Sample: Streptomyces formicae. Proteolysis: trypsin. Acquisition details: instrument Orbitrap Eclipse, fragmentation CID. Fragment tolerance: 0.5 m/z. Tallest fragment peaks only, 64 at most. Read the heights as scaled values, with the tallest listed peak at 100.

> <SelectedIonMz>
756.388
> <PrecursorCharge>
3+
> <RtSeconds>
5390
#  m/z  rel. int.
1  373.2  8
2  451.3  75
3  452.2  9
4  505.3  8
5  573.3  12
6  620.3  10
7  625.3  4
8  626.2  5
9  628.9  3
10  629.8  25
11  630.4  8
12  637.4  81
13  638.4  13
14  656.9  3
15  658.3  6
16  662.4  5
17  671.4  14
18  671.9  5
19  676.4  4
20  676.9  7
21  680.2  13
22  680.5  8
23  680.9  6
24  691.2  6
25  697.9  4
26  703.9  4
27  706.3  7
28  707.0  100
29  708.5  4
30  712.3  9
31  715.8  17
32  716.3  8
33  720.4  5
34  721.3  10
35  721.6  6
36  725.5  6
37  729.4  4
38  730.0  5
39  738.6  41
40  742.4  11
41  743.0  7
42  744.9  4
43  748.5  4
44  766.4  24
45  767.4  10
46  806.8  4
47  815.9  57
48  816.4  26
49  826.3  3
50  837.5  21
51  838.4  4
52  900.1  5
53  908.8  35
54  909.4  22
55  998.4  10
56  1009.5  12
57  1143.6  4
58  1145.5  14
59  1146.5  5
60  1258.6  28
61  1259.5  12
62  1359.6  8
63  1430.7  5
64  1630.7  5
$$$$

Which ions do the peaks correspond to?
ion	m/z
b11-18^2	707.0
y2	637.4
y1	451.3
b13^2	815.9
b9	1258.6
b9^2	629.8
y3	766.4
b14^2	909.4
y4	837.5
b11^2	715.8
b10-18^2	671.4
b8	1145.5
y2 M+1	638.4
b10^2	680.2
y6	1009.5
b9 M+1	1259.5
b8^2	573.3
b12-18^2	742.4
y2-17	620.3
y3 M+1	767.4
y10^2	721.3
b7	998.4
b10	1359.6
y6^2	505.3
b13	1630.7
b8 M+1	1146.5
b11	1430.7
y3-18	748.5
y4 M+1	838.4
b5	826.3

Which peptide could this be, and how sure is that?
- (tmtpro)-FDSDGDGFITAAEWK(tmtpro) (very high, 99%)

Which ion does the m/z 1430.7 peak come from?
Peak at m/z 1430.7, assigned b11: the first 11 residues (FDSDGDGFITA), charge 1+.

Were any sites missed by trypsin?
No, none.

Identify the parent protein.
Putative calcium-binding protein (KY5_5614c, A0A291QGA5), residues 14 to 28.

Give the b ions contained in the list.
b5, b7, b8, b9, b10, b11, b13 and b14.